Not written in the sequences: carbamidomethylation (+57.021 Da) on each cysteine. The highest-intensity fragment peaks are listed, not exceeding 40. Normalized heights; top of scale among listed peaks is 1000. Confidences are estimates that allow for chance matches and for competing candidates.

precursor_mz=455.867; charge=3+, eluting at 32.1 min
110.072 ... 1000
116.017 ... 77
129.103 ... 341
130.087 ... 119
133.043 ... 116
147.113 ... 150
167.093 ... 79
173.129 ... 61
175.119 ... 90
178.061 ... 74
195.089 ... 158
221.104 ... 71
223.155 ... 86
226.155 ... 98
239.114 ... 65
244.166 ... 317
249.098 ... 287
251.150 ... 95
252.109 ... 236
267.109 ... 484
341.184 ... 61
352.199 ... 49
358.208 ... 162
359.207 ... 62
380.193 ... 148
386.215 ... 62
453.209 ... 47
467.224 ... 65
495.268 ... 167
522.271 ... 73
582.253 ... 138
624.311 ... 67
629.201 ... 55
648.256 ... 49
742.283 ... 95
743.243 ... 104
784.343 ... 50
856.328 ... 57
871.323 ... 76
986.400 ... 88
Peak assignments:
147.113  y(1) +K
244.166  y(2) +P
358.208  y(3) +N
495.268  y(4) +H
624.311  y(5) +E
784.343  y(6) +C
986.400  y(8) +SD
267.109  b(2) +[+42.0106]-SH
380.193  b(3) +L
467.224  b(4) +S
582.253  b(5) +D
742.283  b(6) +C
871.323  b(7) +E
129.103  y(1)-H2O
130.087  y(1)-NH3
226.155  y(2)-H2O
341.184  y(3)-NH3
249.098  b(2)-H2O
239.114  a(2)
352.199  a(3)
223.155  internal HL-CO
251.150  internal HL
252.109  internal HN
453.209  internal HLSD
110.072  immonium H
133.043  immonium C(cam)
Possible peptides:
- [+42.0106]-SHLSDCEHNPK (confidence 99%)
PTMs: acetylation on the N-terminus | Theoretical neutral mass: 1364.5779 Da | Explained intensity: 81% | Stretches of unproven order: S1-H2

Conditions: The sample was prepared from Homo sapiens. Dissociation method: HCD.